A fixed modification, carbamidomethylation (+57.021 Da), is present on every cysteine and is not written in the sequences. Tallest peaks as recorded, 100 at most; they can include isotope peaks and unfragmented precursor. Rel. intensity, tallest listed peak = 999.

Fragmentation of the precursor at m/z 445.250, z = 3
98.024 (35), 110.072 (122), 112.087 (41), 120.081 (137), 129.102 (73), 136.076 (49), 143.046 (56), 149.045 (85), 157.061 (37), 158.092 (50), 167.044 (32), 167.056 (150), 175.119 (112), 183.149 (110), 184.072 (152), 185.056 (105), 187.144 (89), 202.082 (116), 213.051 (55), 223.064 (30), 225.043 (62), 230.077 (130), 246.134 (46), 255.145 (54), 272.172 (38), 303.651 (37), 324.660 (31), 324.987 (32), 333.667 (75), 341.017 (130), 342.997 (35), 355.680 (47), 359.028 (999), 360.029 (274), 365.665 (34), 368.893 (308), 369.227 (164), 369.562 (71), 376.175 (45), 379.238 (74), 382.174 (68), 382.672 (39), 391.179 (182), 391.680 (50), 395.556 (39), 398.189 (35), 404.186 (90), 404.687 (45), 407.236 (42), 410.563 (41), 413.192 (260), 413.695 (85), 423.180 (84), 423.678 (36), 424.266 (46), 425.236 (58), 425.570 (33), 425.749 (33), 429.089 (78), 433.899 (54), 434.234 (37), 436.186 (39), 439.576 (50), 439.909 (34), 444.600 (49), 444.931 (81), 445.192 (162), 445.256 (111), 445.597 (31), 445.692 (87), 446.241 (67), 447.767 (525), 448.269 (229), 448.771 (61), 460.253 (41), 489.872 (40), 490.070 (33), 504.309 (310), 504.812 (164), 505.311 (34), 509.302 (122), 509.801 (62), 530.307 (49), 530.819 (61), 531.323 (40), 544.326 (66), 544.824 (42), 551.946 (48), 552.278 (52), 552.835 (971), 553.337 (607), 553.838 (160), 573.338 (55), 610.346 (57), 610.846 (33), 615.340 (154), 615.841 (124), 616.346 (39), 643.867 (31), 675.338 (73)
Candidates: {"NDPLHR(me2)LSTPR": "90%"}
Mods: dimethylation on R6 | Bond coverage: 9 of 10 | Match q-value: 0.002 | Species: Homo sapiens | Precursor neutral mass: 1332.728 Da
Fragment annotation:
110.07	Imm-H
112.09	Imm-R-NH3
158.09	y(1)-NH3
175.12	y(1)
202.08	a(2)
213.05	b(2)-NH3
230.08	b(2)
255.15	y(2)-NH3
272.17	y(2)
368.89	y(9)³⁺
369.23	y(9)³⁺ isotope
369.56	y(9)³⁺ 2nd isotope
379.24	y(6)²⁺
407.24	y(10)³⁺
439.58	precursor-NH3³⁺
439.91	precursor-NH3³⁺ isotope
447.77	y(7)²⁺
448.27	y(7)²⁺ isotope
448.77	y(7)²⁺ 2nd isotope
460.25	y(4)
504.31	y(8)²⁺
504.81	y(8)²⁺ isotope
505.31	y(8)²⁺ 2nd isotope
544.33	y(9)-NH3²⁺
544.82	y(9)-NH3²⁺ isotope
552.84	y(9)²⁺
553.34	y(9)²⁺ isotope
553.84	y(9)²⁺ 2nd isotope
573.34	y(5)
610.35	y(10)²⁺
610.85	y(10)²⁺ isotope

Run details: In terms of species, the sample is from Homo sapiens. The proteins were cleaved with trypsin. Fragmentation method: HCD.